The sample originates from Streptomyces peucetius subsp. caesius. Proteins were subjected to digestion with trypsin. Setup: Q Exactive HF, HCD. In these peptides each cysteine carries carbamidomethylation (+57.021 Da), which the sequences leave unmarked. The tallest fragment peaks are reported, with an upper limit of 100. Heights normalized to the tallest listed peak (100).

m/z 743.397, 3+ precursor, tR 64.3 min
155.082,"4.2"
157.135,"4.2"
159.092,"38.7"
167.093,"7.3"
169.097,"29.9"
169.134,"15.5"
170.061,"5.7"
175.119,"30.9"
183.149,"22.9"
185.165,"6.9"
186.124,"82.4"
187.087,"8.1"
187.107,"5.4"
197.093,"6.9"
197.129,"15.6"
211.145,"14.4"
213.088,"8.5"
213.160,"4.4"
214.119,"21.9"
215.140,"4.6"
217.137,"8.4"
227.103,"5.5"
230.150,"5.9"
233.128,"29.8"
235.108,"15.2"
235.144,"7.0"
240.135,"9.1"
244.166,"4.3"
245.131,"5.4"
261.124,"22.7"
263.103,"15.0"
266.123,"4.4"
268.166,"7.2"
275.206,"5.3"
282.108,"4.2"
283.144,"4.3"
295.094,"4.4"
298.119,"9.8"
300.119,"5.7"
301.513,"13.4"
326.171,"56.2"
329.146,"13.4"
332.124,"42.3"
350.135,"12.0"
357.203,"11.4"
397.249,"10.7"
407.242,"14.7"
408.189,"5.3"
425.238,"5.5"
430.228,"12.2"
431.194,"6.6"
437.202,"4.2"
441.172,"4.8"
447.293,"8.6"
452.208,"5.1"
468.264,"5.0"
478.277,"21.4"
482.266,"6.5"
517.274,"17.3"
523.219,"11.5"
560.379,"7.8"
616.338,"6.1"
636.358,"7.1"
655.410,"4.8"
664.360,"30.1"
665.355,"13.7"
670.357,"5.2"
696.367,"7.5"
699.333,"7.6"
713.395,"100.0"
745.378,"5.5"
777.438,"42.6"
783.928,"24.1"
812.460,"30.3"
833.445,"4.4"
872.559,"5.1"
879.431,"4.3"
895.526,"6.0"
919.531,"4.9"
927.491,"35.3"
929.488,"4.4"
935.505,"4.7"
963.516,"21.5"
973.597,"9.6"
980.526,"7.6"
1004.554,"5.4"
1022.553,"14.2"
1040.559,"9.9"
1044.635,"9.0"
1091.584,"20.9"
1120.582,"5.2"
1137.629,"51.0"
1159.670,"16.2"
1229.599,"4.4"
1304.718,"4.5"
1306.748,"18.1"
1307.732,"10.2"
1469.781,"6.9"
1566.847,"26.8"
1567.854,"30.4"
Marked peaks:
  275.21 y2
  447.29 y4
  560.38 y5
  872.56 y8
  973.60 y9
  1044.64 y10
  1159.67 y11
  1306.75 y12
  1469.78 y13
  1566.85 y14
  783.93 y14++
  214.12 b2
  329.15 b3
  197.09 b2-NH3
  186.12 a2
  1567.85 y14 isotope
Match: NVDFSVPYFDATQALLATKK
Est. probability: 0.99
Mods: none
Calculated mass: 2227.1525 Da
Organism: Streptomyces peucetius
Order not fixed by the main ion series: N1-V2, F4-V6, Q13-L15, A17-T18